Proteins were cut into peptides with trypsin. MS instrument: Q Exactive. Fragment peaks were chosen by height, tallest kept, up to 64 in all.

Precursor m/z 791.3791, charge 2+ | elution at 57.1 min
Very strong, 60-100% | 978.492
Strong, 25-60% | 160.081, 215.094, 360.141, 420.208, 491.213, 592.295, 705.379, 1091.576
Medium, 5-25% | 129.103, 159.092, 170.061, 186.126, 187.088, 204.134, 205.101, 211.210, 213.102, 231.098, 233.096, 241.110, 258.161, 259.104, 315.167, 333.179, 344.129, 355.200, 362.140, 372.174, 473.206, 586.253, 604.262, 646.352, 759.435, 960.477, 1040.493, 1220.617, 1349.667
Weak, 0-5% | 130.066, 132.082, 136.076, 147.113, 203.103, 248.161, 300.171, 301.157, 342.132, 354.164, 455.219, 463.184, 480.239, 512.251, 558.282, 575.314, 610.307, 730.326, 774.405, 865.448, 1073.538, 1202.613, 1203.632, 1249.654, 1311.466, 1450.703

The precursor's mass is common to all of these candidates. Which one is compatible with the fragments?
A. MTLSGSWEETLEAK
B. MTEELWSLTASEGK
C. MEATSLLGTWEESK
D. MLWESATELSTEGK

B, peptide MTEELWSLTASEGK. b and y ions matched to peaks: 4 for A, 14 for B, 2 for C and 4 for D.

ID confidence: confident, 99%
Ions assigned:
  978.492 y9
  592.295 y6
  1091.576 y10
  420.208 y4
  705.379 y7
  360.141 int. TEE
  344.129 b3-H2O
  159.092 immonium W
  205.101 a2
  233.096 b2
  231.098 int. TE
  1220.617 y11
  204.134 y2
  1349.667 y12
  372.174 int. EEL
  129.103 y1-H2O
  362.140 b3
  960.477 y9-H2O
  586.253 b5-H2O
  604.262 b5
  333.179 y3
  315.167 y3-H2O
  354.164 int. EEL-H2O
  203.103 int. TE-CO
  1450.703 y13
  774.405 y8-H2O
  1202.613 y11-H2O
  300.171 int. LW
  147.113 y1
  342.132 int. TEE-H2O